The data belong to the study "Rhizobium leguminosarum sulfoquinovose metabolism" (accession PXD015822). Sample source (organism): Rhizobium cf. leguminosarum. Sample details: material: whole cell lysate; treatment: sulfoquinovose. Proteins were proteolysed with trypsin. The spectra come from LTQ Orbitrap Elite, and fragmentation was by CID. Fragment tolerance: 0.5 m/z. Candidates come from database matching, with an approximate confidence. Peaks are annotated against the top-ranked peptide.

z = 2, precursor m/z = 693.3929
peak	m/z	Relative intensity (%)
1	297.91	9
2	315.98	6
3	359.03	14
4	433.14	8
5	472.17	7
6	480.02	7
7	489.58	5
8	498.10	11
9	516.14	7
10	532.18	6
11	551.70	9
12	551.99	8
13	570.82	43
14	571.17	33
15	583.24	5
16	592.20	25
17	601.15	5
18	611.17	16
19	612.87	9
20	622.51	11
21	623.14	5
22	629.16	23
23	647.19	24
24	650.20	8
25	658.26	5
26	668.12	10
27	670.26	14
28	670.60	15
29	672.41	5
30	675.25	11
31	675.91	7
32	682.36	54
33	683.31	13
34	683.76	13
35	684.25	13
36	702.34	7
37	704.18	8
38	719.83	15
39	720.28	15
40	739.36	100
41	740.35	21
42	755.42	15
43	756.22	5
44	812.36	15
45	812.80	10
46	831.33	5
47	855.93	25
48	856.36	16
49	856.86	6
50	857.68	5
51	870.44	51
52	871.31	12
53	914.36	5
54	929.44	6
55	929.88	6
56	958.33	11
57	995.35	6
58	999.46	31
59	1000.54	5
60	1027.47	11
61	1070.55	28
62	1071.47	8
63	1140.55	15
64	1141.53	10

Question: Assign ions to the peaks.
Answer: y7 (739.36) | y6 (682.36) | y8 (870.44) | y9 (999.46) | y10 (1070.55) | y11^2 (592.20) | b6 (647.19) | b6-18 (629.16) | y7 M+1 (740.35) | b11 (1140.55) | y3 or a4 (359.03) | y6 M+1 (683.31) | y8 M+1 (871.31) | b10 (1027.47) | b5-18 (498.10) | b11 M+1 (1141.53) | y10 M+1 (1071.47) | b7 (704.18) | b5 (516.14) | y4 (472.17) | b3 (315.98) | y11-18^2 (583.24) | y9 M+1 (1000.54) | b9 (914.36)

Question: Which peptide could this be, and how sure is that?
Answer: TTIAEMGPLLLAR
Probability: 0.99